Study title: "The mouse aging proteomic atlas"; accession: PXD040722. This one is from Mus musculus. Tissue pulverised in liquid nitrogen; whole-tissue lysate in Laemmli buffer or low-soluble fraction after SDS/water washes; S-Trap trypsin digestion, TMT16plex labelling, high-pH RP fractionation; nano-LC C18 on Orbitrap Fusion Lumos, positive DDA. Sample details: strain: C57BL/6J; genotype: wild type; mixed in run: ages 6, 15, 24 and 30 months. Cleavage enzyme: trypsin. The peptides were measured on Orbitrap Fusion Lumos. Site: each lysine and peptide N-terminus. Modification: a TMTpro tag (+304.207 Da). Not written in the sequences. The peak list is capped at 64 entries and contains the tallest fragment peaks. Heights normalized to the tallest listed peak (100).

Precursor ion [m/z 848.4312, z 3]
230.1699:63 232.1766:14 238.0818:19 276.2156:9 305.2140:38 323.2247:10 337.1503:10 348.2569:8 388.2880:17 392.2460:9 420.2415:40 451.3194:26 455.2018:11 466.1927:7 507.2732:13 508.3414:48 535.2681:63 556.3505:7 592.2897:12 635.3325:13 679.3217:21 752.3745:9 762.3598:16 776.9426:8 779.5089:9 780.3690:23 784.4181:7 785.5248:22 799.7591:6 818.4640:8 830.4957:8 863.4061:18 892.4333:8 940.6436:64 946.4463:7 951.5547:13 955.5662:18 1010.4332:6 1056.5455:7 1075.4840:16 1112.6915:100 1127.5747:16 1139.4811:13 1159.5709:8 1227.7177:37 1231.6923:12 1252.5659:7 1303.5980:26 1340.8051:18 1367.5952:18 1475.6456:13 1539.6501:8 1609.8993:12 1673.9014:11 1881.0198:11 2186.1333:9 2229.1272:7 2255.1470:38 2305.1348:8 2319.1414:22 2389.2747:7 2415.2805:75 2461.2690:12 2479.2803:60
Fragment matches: y1 +K 451.32; y2 +G 508.34; y3 +K 940.64; y5 +GD 1112.69; y6 +D 1227.72; y7 +I 1340.81; b1 +D 420.24; b2 +D 535.27; b3 +G 592.29; b4 +S 679.32; b5 +T 780.37; b5-H2O 762.36; b6-CH4SO 863.41; b8-CH4SO 1139.48; b9-CH4SO 1252.57; b10-CH4SO 1367.60; b12-CH4SO 1539.65; a1 392.25; a2 507.27; a5 752.37; cleaved tag 305.21
Best match: DDGSTM[+15.9949]M[+15.9949]EIDGDKGK 99%
Modified residues: oxidation on M6 and oxidation on M7 | Calculated monoisotopic mass: 2542.2713 Da | Precursor error: +0.2 ppm | Bonds covered: 11 of 14 | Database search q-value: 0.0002 | Protein match: Actin-like protein 6A (Actl6a, Q9Z2N8) | Protein positions: 48-62 | Protein's organism: Mus musculus